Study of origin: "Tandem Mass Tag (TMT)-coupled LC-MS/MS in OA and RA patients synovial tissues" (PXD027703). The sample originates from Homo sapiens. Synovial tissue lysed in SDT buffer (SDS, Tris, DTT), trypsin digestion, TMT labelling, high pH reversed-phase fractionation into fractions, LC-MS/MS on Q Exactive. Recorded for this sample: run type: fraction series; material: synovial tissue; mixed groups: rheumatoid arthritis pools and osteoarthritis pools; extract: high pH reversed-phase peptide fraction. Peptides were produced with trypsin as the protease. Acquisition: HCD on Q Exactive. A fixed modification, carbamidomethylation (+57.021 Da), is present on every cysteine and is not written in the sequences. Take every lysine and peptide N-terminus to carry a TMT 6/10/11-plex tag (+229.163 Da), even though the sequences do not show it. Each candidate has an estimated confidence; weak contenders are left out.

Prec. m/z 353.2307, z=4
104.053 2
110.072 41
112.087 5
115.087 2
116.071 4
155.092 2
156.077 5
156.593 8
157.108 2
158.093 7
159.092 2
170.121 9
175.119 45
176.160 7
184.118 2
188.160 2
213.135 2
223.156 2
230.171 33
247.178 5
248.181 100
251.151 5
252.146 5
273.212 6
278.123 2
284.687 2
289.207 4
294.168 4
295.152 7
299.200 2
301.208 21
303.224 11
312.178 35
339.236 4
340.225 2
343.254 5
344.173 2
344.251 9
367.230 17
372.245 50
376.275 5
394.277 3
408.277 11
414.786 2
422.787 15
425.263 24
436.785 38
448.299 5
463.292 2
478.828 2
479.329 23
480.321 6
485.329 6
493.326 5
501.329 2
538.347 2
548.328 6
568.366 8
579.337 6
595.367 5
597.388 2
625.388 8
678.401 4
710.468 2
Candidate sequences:
1) GKEVIIHR	95%
Mods: only the fixed ones
Theoretical neutral mass: 1408.8920 Da
Share of listed intensity explained: 39%
Cleavages seen: 4 of 7
Protein: Selenoprotein N (SELENON, Q9NZV5)
Location: 247-254
Precursor neutral mass: 1408.894 Da
Order not shown by the fragments: G1-V4
Peak assignments: {"immonium H": 110.072, "immonium R-NH3": 112.087, "y2^2": 156.593, "y1-H2O": 157.108, "y1-NH3": 158.093, "y1": 175.119, "y3^2": 213.135, "intact tag": 230.171, "y2-H2O": 294.168, "y2-NH3": 295.152, "y2": 312.178, "y3": 425.263, "b4^2": 436.785, "b5^2": 493.326, "y4": 538.347}